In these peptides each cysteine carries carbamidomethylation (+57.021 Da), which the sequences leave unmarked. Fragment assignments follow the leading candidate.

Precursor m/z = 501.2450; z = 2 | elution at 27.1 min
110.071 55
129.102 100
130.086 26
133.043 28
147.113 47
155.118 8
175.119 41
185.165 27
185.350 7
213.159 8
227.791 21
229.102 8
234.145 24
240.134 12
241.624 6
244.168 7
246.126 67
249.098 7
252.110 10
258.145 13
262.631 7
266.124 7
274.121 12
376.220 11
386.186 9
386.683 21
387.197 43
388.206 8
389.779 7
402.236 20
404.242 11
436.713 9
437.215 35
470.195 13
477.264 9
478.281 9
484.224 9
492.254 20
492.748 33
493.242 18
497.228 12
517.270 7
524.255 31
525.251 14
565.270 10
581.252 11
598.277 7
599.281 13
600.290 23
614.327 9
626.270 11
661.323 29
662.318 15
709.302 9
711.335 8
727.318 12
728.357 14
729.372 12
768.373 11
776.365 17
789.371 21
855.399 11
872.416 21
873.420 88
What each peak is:
129.102	y1-H2O
246.126	a2
110.071	Imm-H
147.113	y1
133.043	a1
130.086	y1-NH3
728.357	y6
258.145	y2-NH3
274.121	b2
727.318	b6
626.270	b5
376.220	y3
477.264	y4
709.302	b6-H2O
614.327	y5
711.335	y6-NH3
598.277	a5
Leading candidate: CLNHTTQK
P(correct): 0.99
Modified residues: only the fixed ones
Chemical formula: C40H68N14O14S
Calculated monoisotopic mass: 1000.4760 Da
Cleavages seen: 6 of 7
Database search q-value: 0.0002
Taxon: Mus musculus
Measured neutral mass: 1000.475 Da

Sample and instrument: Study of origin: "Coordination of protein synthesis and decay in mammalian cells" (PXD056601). Sample species: Mus musculus. Proteins were cut into peptides with trypsin. The spectra come from Orbitrap Exploris 480, and fragmentation was by HCD.